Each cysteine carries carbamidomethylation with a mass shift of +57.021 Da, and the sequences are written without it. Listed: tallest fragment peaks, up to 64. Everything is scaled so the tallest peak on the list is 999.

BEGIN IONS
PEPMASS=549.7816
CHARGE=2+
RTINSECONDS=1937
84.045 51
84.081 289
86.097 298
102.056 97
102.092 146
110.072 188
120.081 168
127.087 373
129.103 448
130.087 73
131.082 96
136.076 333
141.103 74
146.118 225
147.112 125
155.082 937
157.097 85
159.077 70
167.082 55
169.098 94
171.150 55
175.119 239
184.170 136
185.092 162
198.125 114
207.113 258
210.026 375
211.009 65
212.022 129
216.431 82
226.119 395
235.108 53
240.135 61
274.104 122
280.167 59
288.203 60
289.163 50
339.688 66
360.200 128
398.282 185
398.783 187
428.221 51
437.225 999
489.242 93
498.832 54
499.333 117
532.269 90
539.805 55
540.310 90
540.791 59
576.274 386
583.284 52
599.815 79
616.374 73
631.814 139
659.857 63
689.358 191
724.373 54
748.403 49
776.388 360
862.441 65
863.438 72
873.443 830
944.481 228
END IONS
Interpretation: GPAPSLSEAGGR
Assignment confidence: firm
PTMs: none
Calculated mass: 1097.5465 Da
Mass error: +1.9 ppm
Explained intensity: 55%
Bonds covered: 9 of 11
From protein: Charged multivesicular body protein 5 (Esi_0090_0068, D8LTZ1)
Measured neutral mass: 1097.549 Da
Residues the ladder does not order: G1-P2
Fragment assignments: 84.05 [imm E-H2O], 86.10 [imm L/I], 102.06 [imm E], 127.09 [a2+], 141.10 [int(PA-CO)], 155.08 [b2+], 157.10 [int(PS-CO)], 167.08 [int(PS-H2O)], 169.10 [int(PA)], 175.12 [y1+], 185.09 [int(PS)], 198.13 [a3+], 226.12 [b3+], 289.16 [y3+], 360.20 [y4+], 428.22 [y9-H2O++], 437.23 [y9++], 489.24 [y5+], 576.27 [y6+], 689.36 [y7+], 776.39 [y8+], 873.44 [y9+], 944.48 [y10+]

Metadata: This sample is of Ectocarpus siliculosus origin. Recorded for this sample: strain: Ec32; material: histones from isolated nuclei; extract: acid-extracted histones, SDS-PAGE gel band, protease digest. Enzyme: trypsin. The measurements used Q Exactive HF-X as the mass spectrometer and HCD for fragmentation.